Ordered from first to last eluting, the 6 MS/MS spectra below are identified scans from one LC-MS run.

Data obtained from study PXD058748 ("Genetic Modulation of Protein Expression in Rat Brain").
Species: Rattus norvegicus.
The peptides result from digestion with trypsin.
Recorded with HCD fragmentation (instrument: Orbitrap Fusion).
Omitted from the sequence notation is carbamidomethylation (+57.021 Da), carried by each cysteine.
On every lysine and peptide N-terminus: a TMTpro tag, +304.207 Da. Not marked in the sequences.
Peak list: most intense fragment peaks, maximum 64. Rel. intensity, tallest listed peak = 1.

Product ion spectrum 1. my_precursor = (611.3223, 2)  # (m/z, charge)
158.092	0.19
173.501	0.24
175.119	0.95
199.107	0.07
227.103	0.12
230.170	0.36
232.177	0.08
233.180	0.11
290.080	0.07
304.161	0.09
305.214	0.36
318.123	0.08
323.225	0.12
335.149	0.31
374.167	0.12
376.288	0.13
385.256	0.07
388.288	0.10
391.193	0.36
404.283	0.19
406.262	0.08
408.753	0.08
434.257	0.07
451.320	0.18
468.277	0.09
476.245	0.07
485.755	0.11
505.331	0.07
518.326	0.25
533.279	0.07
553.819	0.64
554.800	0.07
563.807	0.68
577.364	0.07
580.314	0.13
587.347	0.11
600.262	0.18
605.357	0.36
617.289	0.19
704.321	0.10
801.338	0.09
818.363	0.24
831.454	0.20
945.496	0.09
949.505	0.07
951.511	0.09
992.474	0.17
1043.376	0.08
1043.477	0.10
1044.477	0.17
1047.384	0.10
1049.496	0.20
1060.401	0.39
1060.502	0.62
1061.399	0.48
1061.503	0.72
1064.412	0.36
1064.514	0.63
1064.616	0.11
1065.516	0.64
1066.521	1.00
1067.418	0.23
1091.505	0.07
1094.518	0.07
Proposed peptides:
1) VNSPESER	0.90
Fragment ions: y1-NH3 (158.092), y1 (175.119), y2 (304.161), whole tag (305.214), y3-NH3 (374.167), a1 (376.288), y3 (391.193), b1 (404.283), b2 (518.326), a3 (577.364), b3-H2O (587.347), y5-NH3 (600.262), b3 (605.357), y5 (617.289), y6 (704.321), y7-NH3 (801.338), y7 (818.363), b5 (831.454)

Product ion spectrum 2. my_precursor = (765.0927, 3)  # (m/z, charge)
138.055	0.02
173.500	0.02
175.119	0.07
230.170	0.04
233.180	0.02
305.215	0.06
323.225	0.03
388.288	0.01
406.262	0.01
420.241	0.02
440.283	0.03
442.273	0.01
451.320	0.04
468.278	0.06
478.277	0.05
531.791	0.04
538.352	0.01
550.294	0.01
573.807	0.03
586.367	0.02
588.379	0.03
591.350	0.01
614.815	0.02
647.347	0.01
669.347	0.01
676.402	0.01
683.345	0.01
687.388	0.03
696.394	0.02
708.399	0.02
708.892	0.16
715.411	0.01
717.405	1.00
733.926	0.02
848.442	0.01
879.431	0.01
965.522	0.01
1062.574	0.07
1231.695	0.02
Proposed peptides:
1) TVQGSGHQEHINIHK	0.90
Fragment ions: whole tag (305.215), b1 (406.262), y1 (451.320), b8 2+ (550.294), y2 (588.379), b9 2+ (614.815), b10 2+ (683.345)

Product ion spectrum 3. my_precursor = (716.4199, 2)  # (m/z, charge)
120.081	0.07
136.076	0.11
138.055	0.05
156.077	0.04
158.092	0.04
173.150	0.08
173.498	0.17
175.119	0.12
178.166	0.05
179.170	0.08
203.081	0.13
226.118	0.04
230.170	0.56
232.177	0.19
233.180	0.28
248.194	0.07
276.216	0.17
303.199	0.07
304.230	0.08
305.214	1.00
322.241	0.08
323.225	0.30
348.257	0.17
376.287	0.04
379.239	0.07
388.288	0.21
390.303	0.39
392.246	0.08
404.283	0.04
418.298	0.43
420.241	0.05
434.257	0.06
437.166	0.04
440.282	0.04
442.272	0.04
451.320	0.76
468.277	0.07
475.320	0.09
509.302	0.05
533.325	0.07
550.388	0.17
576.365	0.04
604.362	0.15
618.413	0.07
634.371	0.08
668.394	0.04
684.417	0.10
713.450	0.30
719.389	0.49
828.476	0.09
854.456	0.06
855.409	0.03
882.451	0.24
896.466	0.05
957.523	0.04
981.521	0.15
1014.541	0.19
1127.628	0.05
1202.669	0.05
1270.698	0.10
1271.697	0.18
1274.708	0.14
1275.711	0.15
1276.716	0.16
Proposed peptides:
1) IGEDYVK	0.85
2) none of these	0.15
Fragment ions: imm Y (136.076), whole tag (305.214), a1 (390.303), b1 (418.298), y1 (451.320), b2 (475.320), y2 (550.388), a3 (576.365), b3 (604.362), y3 (713.450), b4 (719.389), y4 (828.476), a5 (854.456), b5 (882.451), y5 (957.523), b6 (981.521), y6 (1014.541)

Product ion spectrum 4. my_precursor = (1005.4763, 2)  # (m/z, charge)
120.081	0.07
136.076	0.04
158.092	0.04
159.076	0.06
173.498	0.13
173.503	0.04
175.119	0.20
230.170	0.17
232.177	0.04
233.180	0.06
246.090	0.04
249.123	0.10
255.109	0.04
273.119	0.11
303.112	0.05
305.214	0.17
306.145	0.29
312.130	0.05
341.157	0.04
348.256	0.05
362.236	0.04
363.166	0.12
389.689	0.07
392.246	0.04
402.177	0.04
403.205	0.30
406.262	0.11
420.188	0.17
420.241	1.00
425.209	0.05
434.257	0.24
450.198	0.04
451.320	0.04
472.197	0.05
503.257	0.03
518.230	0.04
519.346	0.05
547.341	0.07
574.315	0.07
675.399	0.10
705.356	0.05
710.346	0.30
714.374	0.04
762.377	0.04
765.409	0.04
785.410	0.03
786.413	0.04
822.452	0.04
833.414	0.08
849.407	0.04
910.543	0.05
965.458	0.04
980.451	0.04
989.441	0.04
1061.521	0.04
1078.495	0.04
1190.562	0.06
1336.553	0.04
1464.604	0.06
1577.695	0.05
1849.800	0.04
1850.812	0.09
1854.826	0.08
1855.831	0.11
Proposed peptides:
1) EIQMSEYDAATYER	0.90
Fragment ions: imm Y (136.076), y1-NH3 (158.092), y1 (175.119), whole tag (305.214), a1 (406.262), b1 (434.257), y3-NH3 (450.198), a2 (519.346), b2 (547.341), b3 (675.399), y6 (710.346)

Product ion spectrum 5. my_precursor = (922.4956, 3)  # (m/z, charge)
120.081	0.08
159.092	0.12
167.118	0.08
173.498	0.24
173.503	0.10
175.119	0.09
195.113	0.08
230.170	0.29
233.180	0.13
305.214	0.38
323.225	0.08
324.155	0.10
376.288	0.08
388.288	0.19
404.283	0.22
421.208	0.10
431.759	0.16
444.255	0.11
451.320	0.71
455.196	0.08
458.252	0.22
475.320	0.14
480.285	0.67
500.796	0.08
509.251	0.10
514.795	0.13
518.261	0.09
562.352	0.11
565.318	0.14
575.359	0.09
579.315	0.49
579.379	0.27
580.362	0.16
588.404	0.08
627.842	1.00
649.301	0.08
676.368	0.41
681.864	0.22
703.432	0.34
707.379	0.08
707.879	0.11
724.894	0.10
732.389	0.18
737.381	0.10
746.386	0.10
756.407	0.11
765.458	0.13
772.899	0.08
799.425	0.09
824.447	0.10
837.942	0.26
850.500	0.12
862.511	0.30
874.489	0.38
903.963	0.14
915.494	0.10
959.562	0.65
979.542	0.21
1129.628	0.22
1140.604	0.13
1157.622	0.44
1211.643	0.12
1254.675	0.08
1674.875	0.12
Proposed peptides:
1) GGRPNEIEPPPPEMPPWQK with an M+1 precursor	0.90
Fragment ions: imm W (159.092), int(PP-CO) (167.118), int(PP) (195.113), whole tag (305.214), int(EPP) (324.155), int(EPPP) (421.208), y4 2+ (431.759), y1 (451.320), int(PPEM) (455.196), b6 2+ (458.252), y5 2+ (480.285), int(PPWQ) (509.251), b7 2+ (514.795), int(PPPPE) (518.261), y2-NH3 (562.352), b3 (575.359), b8 2+ (579.315), y2 (579.379), b9 2+ (627.842), int(PPPPEM) (649.301), b10 2+ (676.368), y9 2+ (707.379), y9 2+ isotope (707.879), b11 2+ (724.894), y3 (765.458), b13 2+ (837.942), y4 (862.511), b6 (915.494), y5 (959.562), a8 (1129.628), b8-NH3 (1140.604), b8 (1157.622), b9 (1254.675), b13 (1674.875)

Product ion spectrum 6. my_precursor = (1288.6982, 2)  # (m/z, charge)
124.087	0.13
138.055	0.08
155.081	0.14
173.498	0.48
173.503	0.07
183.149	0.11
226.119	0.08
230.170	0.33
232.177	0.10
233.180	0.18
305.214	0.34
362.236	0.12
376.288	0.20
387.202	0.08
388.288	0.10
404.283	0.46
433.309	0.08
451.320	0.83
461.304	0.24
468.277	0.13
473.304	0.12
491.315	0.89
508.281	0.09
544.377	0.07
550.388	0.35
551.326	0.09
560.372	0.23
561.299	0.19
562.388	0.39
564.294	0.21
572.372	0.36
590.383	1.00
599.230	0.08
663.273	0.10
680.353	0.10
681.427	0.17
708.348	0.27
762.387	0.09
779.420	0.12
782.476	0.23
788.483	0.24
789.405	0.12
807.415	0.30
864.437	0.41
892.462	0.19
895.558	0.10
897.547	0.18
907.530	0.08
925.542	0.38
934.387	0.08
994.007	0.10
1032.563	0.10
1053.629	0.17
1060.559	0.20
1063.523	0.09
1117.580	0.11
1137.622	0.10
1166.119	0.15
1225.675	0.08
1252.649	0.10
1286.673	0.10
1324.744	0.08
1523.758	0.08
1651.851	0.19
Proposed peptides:
1) VSVPTHPDDVGDASLTMVK	0.99
Fragment ions: whole tag (305.214), a1 (376.288), b1 (404.283), y1-H2O (433.309), y1 (451.320), b2-H2O (473.304), b2 (491.315), y2 (550.388), a3 (562.388), b3-H2O (572.372), b3 (590.383), int(PDDVGD) (599.230), int(PTHPDD) (663.273), y3 (681.427), b12 2+ (762.387), y4 (782.476), b5 (788.483), y5 (895.558), a6 (897.547), b6-H2O (907.530), b6 (925.542), y16 2+ (994.007), y7 (1053.629), b8 (1137.622), y9 (1225.675), b9 (1252.649), y10 (1324.744), b12 (1523.758), y13 (1651.851)